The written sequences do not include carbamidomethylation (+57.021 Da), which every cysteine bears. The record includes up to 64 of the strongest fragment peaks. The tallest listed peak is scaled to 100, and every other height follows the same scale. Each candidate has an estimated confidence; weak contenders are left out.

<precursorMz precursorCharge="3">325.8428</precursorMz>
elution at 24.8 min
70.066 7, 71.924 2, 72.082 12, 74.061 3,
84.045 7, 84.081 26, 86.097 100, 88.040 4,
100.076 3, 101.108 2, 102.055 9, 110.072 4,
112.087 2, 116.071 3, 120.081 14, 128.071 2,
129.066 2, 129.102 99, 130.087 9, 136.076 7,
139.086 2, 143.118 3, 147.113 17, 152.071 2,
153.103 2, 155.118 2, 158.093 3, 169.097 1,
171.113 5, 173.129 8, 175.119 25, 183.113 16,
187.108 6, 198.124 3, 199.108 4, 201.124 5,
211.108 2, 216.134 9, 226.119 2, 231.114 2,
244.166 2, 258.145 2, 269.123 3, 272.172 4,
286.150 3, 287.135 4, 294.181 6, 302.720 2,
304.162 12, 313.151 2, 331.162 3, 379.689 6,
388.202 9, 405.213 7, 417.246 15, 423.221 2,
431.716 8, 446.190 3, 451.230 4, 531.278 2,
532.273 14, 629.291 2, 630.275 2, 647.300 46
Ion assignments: y1 +R = 175.119; y2 +E = 304.162; y3 +I = 417.246; y4 +D = 532.273; y5 +D = 647.300; y6^2+ +K = 388.202; y7^2+ +S = 431.716; b2 +LS = 201.124; y1-NH3 = 158.093; y2-H2O = 286.150; y2-NH3 = 287.135; y5-H2O = 629.291; y5-NH3 = 630.275; y6-NH3^2+ = 379.689; b2-H2O = 183.113; a2 = 173.129; internal-SK-H2O = 198.124; internal-SK = 216.134; internal-SKD-H2O = 313.151; internal-SKD = 331.162; internal-SKDD = 446.190; imm(E-H2O) = 84.045; imm(K-NH3) = 84.081; imm(L/I) = 86.097; imm(D) = 88.040; imm(K) = 101.108; imm(E) = 102.055; imm(R-NH3) = 112.087
Candidates:
1) LSKDDIER, 0.99
Molecular formula: C40H70N12O16
Theoretical neutral mass: 974.5033 Da
Precursor mass error: +3.4 ppm
Share of listed intensity explained: 58%
Bond coverage: 7 of 7
From protein: Heat shock protein hsp-1 (hsp-1, P09446)

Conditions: Species listed for the study: Caenorhabditis elegans and Homo sapiens. Proteins were cut into peptides with trypsin. Run on Q Exactive HF, fragmented with HCD.